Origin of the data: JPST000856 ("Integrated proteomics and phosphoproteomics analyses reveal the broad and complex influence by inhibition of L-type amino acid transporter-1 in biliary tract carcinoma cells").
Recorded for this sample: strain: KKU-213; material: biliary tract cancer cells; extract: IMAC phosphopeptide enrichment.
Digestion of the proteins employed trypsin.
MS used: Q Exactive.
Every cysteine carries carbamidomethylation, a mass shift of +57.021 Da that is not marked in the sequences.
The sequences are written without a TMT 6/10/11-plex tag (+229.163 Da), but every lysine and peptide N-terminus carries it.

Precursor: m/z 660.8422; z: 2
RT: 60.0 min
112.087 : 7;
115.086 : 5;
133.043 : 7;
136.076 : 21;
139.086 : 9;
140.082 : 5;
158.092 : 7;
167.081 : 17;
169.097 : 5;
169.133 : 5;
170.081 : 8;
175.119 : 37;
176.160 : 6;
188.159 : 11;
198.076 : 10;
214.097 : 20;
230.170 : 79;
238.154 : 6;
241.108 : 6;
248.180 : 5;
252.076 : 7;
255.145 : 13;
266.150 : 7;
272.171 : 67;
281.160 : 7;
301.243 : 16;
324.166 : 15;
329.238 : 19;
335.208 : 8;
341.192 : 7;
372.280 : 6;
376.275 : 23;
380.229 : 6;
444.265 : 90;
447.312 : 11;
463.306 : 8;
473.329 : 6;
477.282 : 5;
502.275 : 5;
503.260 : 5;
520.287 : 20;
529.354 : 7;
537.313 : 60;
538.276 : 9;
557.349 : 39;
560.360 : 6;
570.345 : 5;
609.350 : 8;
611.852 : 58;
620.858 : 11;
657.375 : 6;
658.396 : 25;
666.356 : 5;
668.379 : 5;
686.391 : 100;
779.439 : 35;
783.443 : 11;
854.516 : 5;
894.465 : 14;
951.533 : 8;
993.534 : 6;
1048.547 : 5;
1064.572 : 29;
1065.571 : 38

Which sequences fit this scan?
VDLEPVS[+79.9663]PR (confidence 99%)

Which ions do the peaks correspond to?
y1+ (175.119) | y2+ (272.171) | b1+ (329.238) | b2+ (444.265) | b3+ (557.349) | b4+ (686.391) | b5+ (783.443) | y1-NH3+ (158.092) | y2-NH3+ (255.145) | y3-H3PO4+ (341.192) | y5-H3PO4+ (537.313) | y6-H3PO4+ (666.356) | y7-H3PO4+ (779.439) | y8-H3PO4+ (894.465) | b4-H2O+ (668.379) | b7-H3PO4+ (951.533) | a1+ (301.243) | a3+ (529.354) | a4+ (658.396) | parent-H3PO4++ (611.852) | R-NH3 immonium (112.087) | cleaved tag (230.170)

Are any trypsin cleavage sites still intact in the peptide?
There are none.

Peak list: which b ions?
b1, b2, b3, b4 and b5.

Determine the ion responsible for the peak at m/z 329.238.
Identity of m/z 329.238: b1+ - the first residue (V), charge 1+.